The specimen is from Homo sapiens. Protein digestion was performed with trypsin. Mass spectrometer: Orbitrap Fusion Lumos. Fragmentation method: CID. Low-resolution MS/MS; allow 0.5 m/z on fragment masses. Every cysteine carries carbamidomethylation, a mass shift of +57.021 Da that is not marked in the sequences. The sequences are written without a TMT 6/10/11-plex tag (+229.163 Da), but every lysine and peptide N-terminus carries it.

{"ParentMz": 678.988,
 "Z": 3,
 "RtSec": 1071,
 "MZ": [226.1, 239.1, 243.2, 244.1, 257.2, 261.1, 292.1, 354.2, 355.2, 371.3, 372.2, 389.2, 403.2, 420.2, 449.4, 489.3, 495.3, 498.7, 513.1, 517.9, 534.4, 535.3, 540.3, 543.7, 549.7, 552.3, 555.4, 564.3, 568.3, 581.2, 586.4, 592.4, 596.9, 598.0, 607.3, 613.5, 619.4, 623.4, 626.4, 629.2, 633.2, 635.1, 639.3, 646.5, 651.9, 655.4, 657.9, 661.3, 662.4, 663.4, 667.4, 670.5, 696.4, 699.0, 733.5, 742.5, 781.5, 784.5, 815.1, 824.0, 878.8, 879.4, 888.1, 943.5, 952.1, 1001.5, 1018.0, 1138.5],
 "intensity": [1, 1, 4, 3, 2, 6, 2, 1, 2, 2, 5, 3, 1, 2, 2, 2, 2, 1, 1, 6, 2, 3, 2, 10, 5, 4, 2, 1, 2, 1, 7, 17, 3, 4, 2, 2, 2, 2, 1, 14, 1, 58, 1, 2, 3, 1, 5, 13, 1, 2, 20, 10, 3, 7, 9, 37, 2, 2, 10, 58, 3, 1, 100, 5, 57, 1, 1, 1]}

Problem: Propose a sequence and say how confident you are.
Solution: QPSGGQIHTGM(ox)GSYQQN
Estimated probability: 99%
Runners-up: -

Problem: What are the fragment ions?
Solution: y2-H2O (243.2); y2 (261.1); y3-H2O (371.3); y3-NH3 (372.2); y3 (389.2); b8^2+ (517.9); y4-NH3 (535.3); y4 (552.3); b10^2+ (596.9); b11-H2O^2+ (661.3); b11^2+ (670.5); y6 (696.4); b12^2+ (699.0); b13-H2O^2+ (733.5); b13^2+ (742.5); b6 (784.5); b14-H2O^2+ (815.1); b14^2+ (824.0); b15^2+ (888.1); b16^2+ (952.1)

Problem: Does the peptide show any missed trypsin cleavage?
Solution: It has none.

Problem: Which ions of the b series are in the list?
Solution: b6, b8, b10, b11, b12, b13, b14, b15 and b16.